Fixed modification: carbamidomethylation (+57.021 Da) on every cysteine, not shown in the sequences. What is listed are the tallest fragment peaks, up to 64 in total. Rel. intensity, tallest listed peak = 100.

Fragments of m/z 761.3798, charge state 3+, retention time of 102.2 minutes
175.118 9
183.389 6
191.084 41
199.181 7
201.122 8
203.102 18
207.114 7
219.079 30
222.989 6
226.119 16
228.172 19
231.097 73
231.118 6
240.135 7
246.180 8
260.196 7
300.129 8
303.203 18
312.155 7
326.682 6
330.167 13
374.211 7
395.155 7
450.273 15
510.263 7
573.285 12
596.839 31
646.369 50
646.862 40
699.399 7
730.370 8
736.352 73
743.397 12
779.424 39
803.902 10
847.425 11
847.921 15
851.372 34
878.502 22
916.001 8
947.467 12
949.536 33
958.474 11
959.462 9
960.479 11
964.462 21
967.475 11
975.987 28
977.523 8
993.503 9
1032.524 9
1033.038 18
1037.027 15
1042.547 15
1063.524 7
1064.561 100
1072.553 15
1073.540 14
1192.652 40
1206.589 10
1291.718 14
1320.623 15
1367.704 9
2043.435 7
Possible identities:
  SMLGSISSAKNELIDPEEYAK, probability 0.99
Mods: none | Theoretical neutral mass: 2281.1148 Da | Intensity explained: 29% | Cleavages seen: 11 of 20 | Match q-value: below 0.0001 | From protein: ATP-dependent DNA helicase (BATR1942_00835, A0ABM5LTI3) | Position in protein: 143-163 | Organism: Bacillus atrophaeus | Order not fixed by the main ion series: S1-M2, S5-I6, S8-K10, E12-L13, P16-E17, E18-K21
Fragment assignments: y4 at 510.263; y6 +PE at 736.352; y7 +D at 851.372; y8 +I at 964.462; y10 +EL at 1206.589; y11 +N at 1320.623; y14^2 +SAK at 803.902; y15^2 +S at 847.425; y17^2 +SI at 947.467; y18^2 +G at 975.987; y19^2 +L at 1032.524; b2 +SM at 219.079; y2-NH3 at 201.122; y18-NH3^2 at 967.475; a2 at 191.084; y15^2 isotope at 847.921

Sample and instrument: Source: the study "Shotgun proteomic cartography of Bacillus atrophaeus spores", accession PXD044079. Sample from Bacillus atrophaeus ATCC 9372. Peptides were produced with trypsin as the protease. Instrument | Q Exactive HF.